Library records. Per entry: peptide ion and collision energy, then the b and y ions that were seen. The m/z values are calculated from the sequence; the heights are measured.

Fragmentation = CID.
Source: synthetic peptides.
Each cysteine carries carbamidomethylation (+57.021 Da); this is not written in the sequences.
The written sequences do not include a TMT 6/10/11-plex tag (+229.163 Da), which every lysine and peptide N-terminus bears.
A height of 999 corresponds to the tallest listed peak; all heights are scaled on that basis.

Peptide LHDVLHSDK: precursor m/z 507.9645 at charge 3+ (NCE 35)
240.660(20) b2^2,
246.155(10) y2^2,
298.174(230) b3^2,
343.254(40) b1,
347.708(230) b4^2,
358.200(579) y4^2,
376.276(320) y1,
404.250(100) b5^2,
414.742(130) y5^2,
464.277(380) y6^2,
472.779(270) b6^2,
480.313(50) b2,
491.303(330) y2,
516.295(90) b7^2,
521.790(20) y7^2,
573.809(130) b8^2,
578.335(999) y3,
590.320(40) y8^2,
595.340(699) b3,
694.409(330) b4,
715.394(230) y4,
807.493(659) b5,
828.478(20) y5

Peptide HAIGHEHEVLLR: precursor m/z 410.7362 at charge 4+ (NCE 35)
175.119(130) y1,
184.118(80) b1^2,
201.147(30) y3^2,
249.148(30) b5^3,
276.179(100) b3^2,
288.203(210) y2,
292.163(10) b6^3,
367.229(529) b1,
373.219(110) b5^2,
380.863(999) b8^3,
383.732(230) y6^2,
401.287(649) y3,
413.886(40) b9^3,
438.266(849) b2,
448.253(80) y7^2,
451.581(40) b10^3,
500.355(470) y4,
506.270(420) b7^2,
516.783(210) y8^2,
545.294(999) y9^2,
551.350(100) b3,
570.791(250) b8^2,
601.836(220) y10^2,
608.372(70) b4,
620.325(80) b9^2,
629.398(310) y5,
637.354(60) y11^2,
676.867(30) b10^2,
745.431(20) b5,
766.457(70) y6,
874.473(30) b6,
895.500(50) y7

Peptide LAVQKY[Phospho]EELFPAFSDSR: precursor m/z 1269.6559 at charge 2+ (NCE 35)
377.178(20) y3,
414.291(90) b2,
464.210(40) y4,
513.360(100) b3,
611.278(90) y5,
641.418(80) b4,
682.315(40) y6,
750.399(30) b8^2,
779.368(999) y7,
806.941(50) b9^2,
880.475(80) b10^2,
926.437(500) y8,
929.002(40) b11^2,
949.450(20) y13^2,
964.520(110) b12^2,
998.676(240) b5,
1013.480(30) y14^2,
1038.055(30) b13^2,
1039.521(330) y9,
1063.014(70) y15^2,
1081.571(10) b14^2,
1098.532(400) y16^2,
1139.084(50) b15^2,
1168.563(230) y10,
1182.600(130) b16^2,
1241.706(90) b6,
1297.606(80) y11,
1370.749(190) b7,
1499.791(310) b8,
1540.636(90) y12,
1612.875(440) b9,
1759.944(899) b10,
1856.996(10) b11,
1897.893(60) y13,
1928.033(80) b12

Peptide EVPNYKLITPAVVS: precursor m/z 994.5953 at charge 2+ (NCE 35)
359.213(70) b1,
458.281(100) b2,
472.277(50) y5,
555.334(10) b3,
573.324(20) y6,
651.895(210) b7^2,
660.410(10) y10^2,
669.377(20) b4,
708.437(440) b8^2,
717.432(10) y11^2,
758.961(739) b9^2,
799.492(10) y8,
807.487(40) b10^2,
815.492(20) y13^2,
832.440(30) b5,
843.006(559) b11^2,
892.540(999) b12^2,
942.074(839) b13^2,
1156.750(20) y9,
1189.698(40) b6,
1302.782(40) b7,
1319.814(10) y10,
1415.866(110) b8,
1516.914(130) b9,
1530.909(100) y12,
1629.978(20) y13